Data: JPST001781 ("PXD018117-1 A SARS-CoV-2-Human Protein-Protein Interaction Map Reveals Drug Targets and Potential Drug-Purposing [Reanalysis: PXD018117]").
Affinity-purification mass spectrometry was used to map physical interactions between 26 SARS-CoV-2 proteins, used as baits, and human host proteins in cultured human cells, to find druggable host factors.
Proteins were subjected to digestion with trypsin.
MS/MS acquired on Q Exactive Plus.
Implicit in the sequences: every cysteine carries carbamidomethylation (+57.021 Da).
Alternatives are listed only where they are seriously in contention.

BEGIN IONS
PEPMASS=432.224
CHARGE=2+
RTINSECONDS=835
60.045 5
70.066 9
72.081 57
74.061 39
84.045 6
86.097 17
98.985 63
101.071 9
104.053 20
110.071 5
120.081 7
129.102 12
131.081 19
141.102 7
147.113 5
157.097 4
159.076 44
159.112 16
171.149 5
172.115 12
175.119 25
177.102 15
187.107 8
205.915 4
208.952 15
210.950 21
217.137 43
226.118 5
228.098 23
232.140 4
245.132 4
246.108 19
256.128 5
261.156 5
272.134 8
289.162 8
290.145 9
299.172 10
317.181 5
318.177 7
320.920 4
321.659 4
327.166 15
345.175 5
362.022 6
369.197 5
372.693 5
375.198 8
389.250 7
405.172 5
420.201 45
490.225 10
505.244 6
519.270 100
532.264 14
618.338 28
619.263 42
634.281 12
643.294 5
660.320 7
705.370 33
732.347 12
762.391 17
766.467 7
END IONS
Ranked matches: {"TGSVVMNR": "confident, 99%"}
Formula: C34H62N12O12S
Cleavages seen: 7 of 7
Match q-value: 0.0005
Residues whose order the peaks leave open: none
Ions assigned:
- 175.119: y1
- 289.162: y2
- 420.201: y3
- 519.270: y4
- 618.338: y5
- 705.370: y6
- 762.391: y7
- 159.076: b2
- 246.108: b3
- 345.175: b4
- 272.134: y2-NH3
- 372.693: y7-H2O++
- 228.098: b3-H2O
- 327.166: b4-H2O
- 74.061: a1
- 131.081: a2
- 317.181: a4
- 159.112: internal SV-CO
- 187.107: internal SV
- 60.045: imm(S)
- 72.081: imm(V)
- 104.053: imm(M)